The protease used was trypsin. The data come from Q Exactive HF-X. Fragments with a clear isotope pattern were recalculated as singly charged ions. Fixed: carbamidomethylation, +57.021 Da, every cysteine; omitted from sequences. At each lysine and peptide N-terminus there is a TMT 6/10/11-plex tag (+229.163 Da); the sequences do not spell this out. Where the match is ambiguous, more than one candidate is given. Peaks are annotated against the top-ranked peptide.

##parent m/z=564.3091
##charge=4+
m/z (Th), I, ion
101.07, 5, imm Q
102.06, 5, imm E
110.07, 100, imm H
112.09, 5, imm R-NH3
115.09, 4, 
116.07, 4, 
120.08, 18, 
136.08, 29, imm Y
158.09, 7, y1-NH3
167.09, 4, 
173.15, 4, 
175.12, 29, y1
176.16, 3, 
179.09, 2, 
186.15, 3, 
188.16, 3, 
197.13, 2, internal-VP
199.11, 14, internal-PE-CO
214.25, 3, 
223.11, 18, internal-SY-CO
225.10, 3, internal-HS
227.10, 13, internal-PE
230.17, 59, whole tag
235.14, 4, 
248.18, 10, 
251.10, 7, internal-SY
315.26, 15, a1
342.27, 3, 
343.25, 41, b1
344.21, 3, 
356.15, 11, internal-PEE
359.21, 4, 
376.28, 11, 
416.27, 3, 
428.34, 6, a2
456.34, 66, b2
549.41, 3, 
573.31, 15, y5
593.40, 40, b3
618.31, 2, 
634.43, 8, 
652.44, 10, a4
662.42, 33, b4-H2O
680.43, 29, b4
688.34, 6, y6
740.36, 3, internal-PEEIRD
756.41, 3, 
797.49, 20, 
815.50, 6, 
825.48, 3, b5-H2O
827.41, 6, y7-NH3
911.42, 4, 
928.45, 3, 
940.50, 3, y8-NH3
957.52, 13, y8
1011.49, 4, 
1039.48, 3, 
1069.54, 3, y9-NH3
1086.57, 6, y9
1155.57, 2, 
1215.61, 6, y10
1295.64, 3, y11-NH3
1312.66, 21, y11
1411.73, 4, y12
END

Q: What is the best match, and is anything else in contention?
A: ILHSYVPEEIRDGNQVR (0.99)